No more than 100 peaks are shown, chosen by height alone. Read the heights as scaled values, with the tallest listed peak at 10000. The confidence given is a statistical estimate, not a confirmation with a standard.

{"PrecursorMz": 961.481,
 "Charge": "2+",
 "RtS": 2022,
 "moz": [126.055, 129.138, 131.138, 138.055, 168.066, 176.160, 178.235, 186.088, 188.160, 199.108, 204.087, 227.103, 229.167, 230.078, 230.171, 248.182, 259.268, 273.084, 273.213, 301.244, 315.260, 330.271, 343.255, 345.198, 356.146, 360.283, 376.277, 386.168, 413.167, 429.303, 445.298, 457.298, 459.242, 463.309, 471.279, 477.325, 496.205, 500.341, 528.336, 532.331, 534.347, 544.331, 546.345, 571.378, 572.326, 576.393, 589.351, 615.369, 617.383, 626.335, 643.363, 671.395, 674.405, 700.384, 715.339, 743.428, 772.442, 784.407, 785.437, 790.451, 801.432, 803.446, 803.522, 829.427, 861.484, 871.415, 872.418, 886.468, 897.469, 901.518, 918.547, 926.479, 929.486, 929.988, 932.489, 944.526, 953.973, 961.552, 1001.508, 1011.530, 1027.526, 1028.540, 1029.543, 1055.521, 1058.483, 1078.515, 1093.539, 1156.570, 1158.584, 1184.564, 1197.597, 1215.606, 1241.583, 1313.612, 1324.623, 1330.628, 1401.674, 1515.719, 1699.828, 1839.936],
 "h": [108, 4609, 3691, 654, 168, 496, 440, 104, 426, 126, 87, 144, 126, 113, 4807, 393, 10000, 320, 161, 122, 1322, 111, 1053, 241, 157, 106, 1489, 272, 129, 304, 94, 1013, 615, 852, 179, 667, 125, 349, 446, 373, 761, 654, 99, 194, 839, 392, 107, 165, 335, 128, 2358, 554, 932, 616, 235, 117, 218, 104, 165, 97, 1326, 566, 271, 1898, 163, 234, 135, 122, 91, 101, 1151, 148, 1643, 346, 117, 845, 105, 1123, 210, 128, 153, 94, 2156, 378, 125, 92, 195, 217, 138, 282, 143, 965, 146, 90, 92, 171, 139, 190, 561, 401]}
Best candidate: [TMT6plex]-INADGEPEEGM[Oxidation]ASK[TMT6plex]
ID confidence: 99%
Mods: a TMT 6/10/11-plex tag on the N-terminus, oxidation on M11 and a TMT 6/10/11-plex tag on K14 | Monoisotopic mass: 1920.9505 Da | Explained intensity: 58% | Backbone bonds with an ion: 13 of 13 | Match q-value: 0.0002 | Source protein: Oligopeptide-binding protein OppA (oppA, P24141) | Protein positions: 77-90 | Taxon: Bacillus subtilis | Order not fixed by the main ion series: none
Fragment ions:
376.277: y1 +K[TMT6plex]
463.309: y2 +S
534.347: y3 +A
1093.539: y8
343.255: b1 +[TMT6plex]-I
457.298: b2 +N
528.336: b3 +A
643.363: b4 +D
700.384: b5 +G
829.427: b6 +E
926.479: b7 +P
1055.521: b8 +E
1184.564: b9 +E
1241.583: b10 +G
445.298: y2-H2O
617.383: y4-CH4SO
674.405: y5-CH4SO
803.446: y6-CH4SO
932.489: y7-CH4SO
1029.543: y8-CH4SO
1158.584: y9-CH4SO
1215.606: y10-CH4SO
1330.628: y11-CH4SO
1401.674: y12-CH4SO
1515.719: y13-CH4SO
626.335: b4-NH3
1324.623: b11-CH4SO
315.260: a1
429.303: a2
500.341: a3
615.369: a4
801.432: a6
1027.526: a8
1156.570: a9
929.486: prec-CH4SO^2+
356.146: int EPE
413.167: int GEPE
230.171: whole tag
129.138: reporter ion
131.138: reporter ion
929.988: prec-CH4SO^2+ isotope

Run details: Sampled organism(s): Bacillus subtilis PY79. Sample conditions: strain: PY79; material: mature spores; extract: high pH reversed-phase peptide fraction; fraction: 1. Digestion was done with trypsin. MS used: Orbitrap Fusion.